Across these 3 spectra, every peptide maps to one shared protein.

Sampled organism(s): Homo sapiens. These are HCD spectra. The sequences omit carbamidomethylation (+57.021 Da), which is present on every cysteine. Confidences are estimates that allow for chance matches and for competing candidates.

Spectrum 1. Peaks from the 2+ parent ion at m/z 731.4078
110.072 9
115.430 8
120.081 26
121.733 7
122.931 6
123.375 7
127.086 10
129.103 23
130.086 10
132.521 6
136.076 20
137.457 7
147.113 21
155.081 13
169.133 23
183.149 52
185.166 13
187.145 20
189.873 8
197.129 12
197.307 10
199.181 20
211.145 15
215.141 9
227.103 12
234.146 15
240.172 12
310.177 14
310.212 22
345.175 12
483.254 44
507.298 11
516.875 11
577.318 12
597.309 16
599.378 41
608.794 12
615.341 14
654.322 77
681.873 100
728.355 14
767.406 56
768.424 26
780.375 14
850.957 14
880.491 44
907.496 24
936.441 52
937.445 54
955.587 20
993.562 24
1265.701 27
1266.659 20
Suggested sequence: VPGSQLILGPHESK (very strong, 99%)
Matched peaks:
imm(H)	110.072
y1-H2O	129.103
y1-NH3	130.086
y1	147.113
a2	169.133
b2	197.129
y2	234.146
y3-H2O	345.175
internal PGSQL	483.254
y6	654.322
y13 2+	681.873
y7	767.406
y8	880.491

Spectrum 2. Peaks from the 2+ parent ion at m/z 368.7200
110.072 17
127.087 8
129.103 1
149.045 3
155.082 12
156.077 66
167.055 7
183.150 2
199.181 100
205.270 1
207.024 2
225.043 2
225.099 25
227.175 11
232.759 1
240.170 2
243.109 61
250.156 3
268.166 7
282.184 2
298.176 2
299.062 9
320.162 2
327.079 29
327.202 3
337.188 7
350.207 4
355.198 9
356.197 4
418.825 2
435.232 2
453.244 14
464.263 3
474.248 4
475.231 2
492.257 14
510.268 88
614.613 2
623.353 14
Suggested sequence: LIGPLSH (strong, 90%)
Matched peaks:
imm(H)	110.072
internal GP-CO	127.087
internal GP	155.082
y1	156.077
a2	199.181
y2-H2O	225.099
b2	227.175
y2	243.109
internal IGP	268.166
internal PLS	298.176
internal GPLS	355.198
y3	356.197
y4-H2O	435.232
y4	453.244
y5-H2O	492.257
y5	510.268
y6	623.353

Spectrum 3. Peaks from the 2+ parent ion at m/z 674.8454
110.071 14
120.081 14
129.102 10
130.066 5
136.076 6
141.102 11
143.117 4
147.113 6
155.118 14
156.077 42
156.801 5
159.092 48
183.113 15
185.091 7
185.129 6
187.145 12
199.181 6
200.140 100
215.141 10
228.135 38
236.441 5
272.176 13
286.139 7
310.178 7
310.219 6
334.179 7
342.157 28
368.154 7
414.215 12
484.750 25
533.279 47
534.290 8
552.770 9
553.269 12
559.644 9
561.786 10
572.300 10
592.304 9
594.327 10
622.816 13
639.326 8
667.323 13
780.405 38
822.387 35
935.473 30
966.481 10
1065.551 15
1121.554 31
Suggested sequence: NIWLETHIWH (very strong, 99%)
Matched peaks:
imm(H)	110.071
y1	156.077
imm(W)	159.092
a2	200.140
b2	228.135
y2	342.157
internal ETH	368.154
b3	414.215
y4	592.304
y6	822.387
y7	935.473
y8	1121.554

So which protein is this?
Ribonucleases P/MRP protein subunit POP1 (POP1, Q99575).

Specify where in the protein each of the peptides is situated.
NIWLETHIWH (199-208), LIGPLSH (434-440), VPGSQLILGPHESK (581-594).

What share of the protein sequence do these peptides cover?
The peptides cover 31 of the 1024 residues, i.e. 3%.